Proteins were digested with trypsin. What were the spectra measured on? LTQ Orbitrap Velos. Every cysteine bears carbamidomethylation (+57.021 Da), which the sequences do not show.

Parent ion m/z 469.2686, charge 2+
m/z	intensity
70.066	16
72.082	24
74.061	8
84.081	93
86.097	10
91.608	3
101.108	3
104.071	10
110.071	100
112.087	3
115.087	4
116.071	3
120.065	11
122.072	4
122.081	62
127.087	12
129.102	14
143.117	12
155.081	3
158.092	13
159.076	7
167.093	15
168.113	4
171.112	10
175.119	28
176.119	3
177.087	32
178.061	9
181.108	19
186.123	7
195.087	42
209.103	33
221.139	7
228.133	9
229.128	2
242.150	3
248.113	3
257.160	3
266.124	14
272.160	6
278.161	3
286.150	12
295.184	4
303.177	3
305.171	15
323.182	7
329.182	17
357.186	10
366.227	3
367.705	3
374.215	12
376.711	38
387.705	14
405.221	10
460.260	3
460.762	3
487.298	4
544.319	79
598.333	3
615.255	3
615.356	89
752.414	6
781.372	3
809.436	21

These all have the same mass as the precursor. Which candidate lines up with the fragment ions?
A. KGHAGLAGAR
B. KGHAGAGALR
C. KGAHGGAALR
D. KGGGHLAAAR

Answer: A, KGHAGLAGAR.

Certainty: secure
Labelled peaks: 84.081 (immonium K-NH3) | 86.097 (immonium L/I) | 101.108 (a_1) | 110.071 (immonium H) | 112.087 (immonium R-NH3) | 143.117 (internal GL-CO) | 158.092 (y_1-NH3) | 167.093 (internal GH-CO) | 168.113 (b_2-H2O) | 171.112 (internal GL) | 175.119 (y_1) | 181.108 (internal HA-CO) | 186.123 (b_2) | 195.087 (internal GH) | 209.103 (internal HA) | 229.128 (y_2-NH3) | 242.150 (internal AGL) | 266.124 (internal GHA) | 286.150 (y_3-NH3) | 295.184 (a_3) | 303.177 (y_3) | 305.171 (b_3-H2O) | 323.182 (b_3) | 357.186 (y_4-NH3) | 374.215 (y_4) | 376.711 (y_8++) | 405.221 (y_9++) | 460.260 (p-H2O++) | 460.762 (p-H2O++ isotope) | 487.298 (y_5) | 544.319 (y_6) | 598.333 (y_7-NH3) | 615.356 (y_7) | 752.414 (y_8) | 809.436 (y_9)